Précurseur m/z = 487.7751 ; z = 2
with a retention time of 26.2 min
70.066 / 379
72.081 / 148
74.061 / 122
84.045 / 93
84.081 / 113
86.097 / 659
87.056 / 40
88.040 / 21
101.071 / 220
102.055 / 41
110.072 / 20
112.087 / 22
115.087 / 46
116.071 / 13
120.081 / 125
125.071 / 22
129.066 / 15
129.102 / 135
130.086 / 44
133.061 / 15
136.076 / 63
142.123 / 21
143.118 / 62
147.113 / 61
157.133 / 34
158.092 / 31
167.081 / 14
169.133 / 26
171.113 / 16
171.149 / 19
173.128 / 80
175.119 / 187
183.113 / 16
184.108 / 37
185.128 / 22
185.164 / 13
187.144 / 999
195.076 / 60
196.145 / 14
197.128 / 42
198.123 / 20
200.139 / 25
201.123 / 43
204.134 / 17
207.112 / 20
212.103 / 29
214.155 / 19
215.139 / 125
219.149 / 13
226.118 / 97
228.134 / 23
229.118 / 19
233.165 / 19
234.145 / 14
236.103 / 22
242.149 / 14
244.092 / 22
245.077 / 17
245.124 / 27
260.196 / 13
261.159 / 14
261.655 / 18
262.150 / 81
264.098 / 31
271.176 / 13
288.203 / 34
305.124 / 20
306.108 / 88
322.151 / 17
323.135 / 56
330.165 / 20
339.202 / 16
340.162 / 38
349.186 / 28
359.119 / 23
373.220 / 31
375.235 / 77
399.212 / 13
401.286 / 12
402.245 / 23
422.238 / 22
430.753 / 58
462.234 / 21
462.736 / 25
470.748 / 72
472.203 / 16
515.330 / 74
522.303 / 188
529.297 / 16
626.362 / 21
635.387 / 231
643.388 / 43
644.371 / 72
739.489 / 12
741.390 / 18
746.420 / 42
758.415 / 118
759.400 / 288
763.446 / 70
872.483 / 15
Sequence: NPQIFISR - 99%
Modified residues: none
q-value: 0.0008
Source protein: Transcription termination/antitermination protein NusA (nusA, L7VMW8)
Protein positions: 191-198
Species: Thermoclostridium stercorarium
Identified fragments:
mz,ion
175.119,y(1)
262.150,y(2)
375.235,y(3)
522.303,y(4)
261.655,y(4)++
635.387,y(5)
763.446,y(6)
430.753,y(7)++
212.103,b(2)
340.162,b(3)
158.092,y(1)-NH3
245.124,y(2)-NH3
746.420,y(6)-NH3
373.220,y(6)-H2O++
422.238,y(7)-NH3++
195.076,b(2)-NH3
322.151,b(3)-H2O
323.135,b(3)-NH3
87.056,a(1)
184.108,a(2)
339.202,int PQI
70.066,immonium P
84.045,immonium Q-NH3
86.097,immonium L/I
101.071,immonium Q
112.087,immonium R-NH3
120.081,immonium F

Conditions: Cells separated from substrate by centrifugation, bead-beating lysis, SDS-PAGE with each lane cut into 16 slices, in-gel trypsin digestion, C18 desalting; nanoLC-MS/MS on Q Exactive, 90 min gradient, data-dependent top-10, label-free quantification. Recorded for this sample: organism: SEM1b microbial consortium (Ruminiclostridium thermocellum, Coprothermobacter proteolyticus, Methanothermobacter thermautotrophicus and others); material: cells from culture; medium: spruce cellulose medium; time: 23 h. Protease: trypsin. Precursors were fragmented using HCD; instrument: Q Exactive.